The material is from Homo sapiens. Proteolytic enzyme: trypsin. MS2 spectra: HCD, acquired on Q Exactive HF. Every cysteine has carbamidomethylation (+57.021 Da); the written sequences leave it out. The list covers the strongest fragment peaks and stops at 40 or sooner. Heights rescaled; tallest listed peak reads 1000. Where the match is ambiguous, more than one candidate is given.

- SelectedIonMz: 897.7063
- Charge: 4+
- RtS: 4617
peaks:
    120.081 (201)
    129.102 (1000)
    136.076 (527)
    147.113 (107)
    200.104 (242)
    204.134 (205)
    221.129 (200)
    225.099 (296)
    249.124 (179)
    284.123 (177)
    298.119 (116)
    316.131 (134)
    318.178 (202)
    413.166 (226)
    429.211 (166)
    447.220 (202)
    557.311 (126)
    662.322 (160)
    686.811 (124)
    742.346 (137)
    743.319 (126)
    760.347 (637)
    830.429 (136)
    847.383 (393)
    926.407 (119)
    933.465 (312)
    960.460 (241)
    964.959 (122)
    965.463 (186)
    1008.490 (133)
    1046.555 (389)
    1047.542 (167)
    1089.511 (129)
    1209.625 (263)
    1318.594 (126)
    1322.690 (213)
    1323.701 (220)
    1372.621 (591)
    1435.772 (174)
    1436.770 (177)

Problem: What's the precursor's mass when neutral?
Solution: 3586.796 Da, where the mass equals 4 times (m/z − 1.00728).

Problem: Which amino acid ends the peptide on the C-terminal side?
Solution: K (lysine).

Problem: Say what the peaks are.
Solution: 129.102 -> y1-H2O, 760.347 -> y7, 1372.621 -> y13, 136.076 -> immonium Y, 847.383 -> y8, 1046.555 -> b9, 933.465 -> b8, 225.099 -> HS internal, 1209.625 -> b10, 200.104 -> AQ internal, 960.460 -> y9, 413.166 -> PGEE internal, 1323.701 -> b11 13C, 1322.690 -> b11, 204.134 -> y2, 318.178 -> y3, 447.220 -> y4, 965.463 -> y18 2+ 13C, 1436.770 -> b12 13C, 284.123 -> PGE internal, 1435.772 -> b12, 429.211 -> y4-H2O, 742.346 -> y7-H2O, 830.429 -> b14 2+, 316.131 -> SPM internal, 1008.490 -> y19 2+, 1089.511 -> y10, 743.319 -> y7-NH3, 557.311 -> PMSLK internal, 686.811 -> y13 2+, 964.959 -> y18 2+, 298.119 -> SPM-H2O internal, 147.113 -> y1

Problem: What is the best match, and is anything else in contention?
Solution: KAQLDYVDLYLIHSPMSLKPGEELSPTDENGK
Conf.: 99%

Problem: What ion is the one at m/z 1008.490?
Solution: The peak at m/z 1008.490 belongs to y19 2+, i.e. the last 19 residues (SPMSLKPGEELSPTDENGK), charge 2+.